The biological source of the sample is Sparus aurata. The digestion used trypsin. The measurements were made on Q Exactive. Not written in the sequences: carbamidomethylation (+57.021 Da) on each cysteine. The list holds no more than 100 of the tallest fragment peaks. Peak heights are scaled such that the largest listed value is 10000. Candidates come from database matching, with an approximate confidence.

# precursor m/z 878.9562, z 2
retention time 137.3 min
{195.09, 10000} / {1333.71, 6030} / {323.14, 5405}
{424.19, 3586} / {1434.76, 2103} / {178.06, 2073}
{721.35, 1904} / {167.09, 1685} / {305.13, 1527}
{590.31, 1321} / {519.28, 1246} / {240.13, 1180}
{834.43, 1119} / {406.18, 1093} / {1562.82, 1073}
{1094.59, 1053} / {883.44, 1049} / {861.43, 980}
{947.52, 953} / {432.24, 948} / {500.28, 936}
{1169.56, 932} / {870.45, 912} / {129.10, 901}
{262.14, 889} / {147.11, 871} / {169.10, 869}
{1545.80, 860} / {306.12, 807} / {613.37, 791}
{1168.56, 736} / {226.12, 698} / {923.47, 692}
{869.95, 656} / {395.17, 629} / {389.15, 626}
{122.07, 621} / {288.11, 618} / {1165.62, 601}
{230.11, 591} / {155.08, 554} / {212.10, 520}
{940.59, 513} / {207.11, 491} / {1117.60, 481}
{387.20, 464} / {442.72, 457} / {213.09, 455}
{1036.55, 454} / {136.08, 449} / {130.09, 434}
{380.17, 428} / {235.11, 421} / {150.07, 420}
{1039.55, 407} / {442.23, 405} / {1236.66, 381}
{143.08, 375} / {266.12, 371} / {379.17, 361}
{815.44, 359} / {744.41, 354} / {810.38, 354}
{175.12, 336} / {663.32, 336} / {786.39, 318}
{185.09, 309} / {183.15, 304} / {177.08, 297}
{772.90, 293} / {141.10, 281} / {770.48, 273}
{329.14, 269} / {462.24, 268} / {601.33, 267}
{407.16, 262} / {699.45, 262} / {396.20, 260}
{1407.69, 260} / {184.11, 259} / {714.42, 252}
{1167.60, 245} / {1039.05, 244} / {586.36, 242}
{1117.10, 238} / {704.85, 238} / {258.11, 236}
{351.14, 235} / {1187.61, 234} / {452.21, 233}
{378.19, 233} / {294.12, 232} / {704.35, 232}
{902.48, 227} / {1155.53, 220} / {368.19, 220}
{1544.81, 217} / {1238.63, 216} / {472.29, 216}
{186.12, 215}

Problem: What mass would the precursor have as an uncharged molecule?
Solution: Multiplying (m/z − 1.00728) by 2 gives a neutral mass of 1755.898 Da.

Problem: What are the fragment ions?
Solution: y1 at 147.11, y2 at 262.14, y4 at 432.24, y5 at 519.28, y6 at 590.31, y7 at 721.35, y8 at 834.43, y9 at 947.52, y10 at 1094.59, y11 at 1165.62, y12 at 1236.66, y13 at 1333.71, y14 at 1434.76, y15 at 1562.82, b2 at 195.09, b3 at 323.14, b4 at 424.19, b7 at 663.32, b8 at 810.38, b9 at 923.47, b9++ at 462.24, b10 at 1036.55, b11 at 1167.60, b12 at 1238.63, y1-H2O at 129.10, y1-NH3 at 130.09, y15-H2O at 1544.81, y15-NH3 at 1545.80, y15-H2O++ at 772.90, b2-H2O at 177.08, b3-H2O at 305.13, b3-NH3 at 306.12, b4-H2O at 406.18, b4-NH3 at 407.16, a2 at 167.09, a4 at 396.20, prec-H2O++ at 869.95, prec-NH3++ at 870.45, int(PA-CO) at 141.10, int(AA) at 143.08, int(PA) at 169.10, int(QT-H2O) at 212.10, int(QT) at 230.11, int(PAA) at 240.13, int(HQ) at 266.12, int(PAAF) at 387.20, int(PAAFL) at 500.28, int(PAAFLI) at 613.37

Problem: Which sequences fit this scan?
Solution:
1) GHQTPAAFLIMASGLDK | 99%

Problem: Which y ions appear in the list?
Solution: y1, y2, y4, y5, y6, y7, y8, y9, y10, y11, y12, y13, y14 and y15.